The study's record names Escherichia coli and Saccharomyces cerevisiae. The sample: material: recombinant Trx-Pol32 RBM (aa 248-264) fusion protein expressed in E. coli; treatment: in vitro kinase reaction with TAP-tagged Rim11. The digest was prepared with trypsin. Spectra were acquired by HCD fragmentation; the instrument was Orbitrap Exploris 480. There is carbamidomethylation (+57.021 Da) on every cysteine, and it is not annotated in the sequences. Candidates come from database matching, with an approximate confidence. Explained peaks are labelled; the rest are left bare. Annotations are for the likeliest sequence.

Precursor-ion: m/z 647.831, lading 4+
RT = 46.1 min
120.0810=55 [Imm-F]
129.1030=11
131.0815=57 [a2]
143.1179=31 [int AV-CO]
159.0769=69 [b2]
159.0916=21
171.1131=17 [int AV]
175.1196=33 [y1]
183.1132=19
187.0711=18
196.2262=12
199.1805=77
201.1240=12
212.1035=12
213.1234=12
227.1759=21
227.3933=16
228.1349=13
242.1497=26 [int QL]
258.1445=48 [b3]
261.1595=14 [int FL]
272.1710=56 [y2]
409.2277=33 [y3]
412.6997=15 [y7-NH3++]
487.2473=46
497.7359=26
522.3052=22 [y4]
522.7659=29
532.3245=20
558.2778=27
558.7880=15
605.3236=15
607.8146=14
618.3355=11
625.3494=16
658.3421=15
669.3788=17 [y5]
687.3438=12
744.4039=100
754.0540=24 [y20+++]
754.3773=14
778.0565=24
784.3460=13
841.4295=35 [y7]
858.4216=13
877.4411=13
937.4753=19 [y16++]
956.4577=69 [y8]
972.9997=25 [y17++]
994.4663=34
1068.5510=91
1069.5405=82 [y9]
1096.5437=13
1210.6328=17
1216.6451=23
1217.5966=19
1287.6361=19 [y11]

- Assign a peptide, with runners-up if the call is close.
    SAVASEVAHQLHAAFLDGDFLHPR	99%

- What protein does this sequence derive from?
  Thermoresistant gluconokinase (gntK, P46859, Escherichia coli), residues 22 to 45.

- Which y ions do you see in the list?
  y1, y2, y3, y4, y5, y7, y8, y9, y11, y16, y17 and y20.

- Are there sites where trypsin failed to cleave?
  Missed cleavages: none.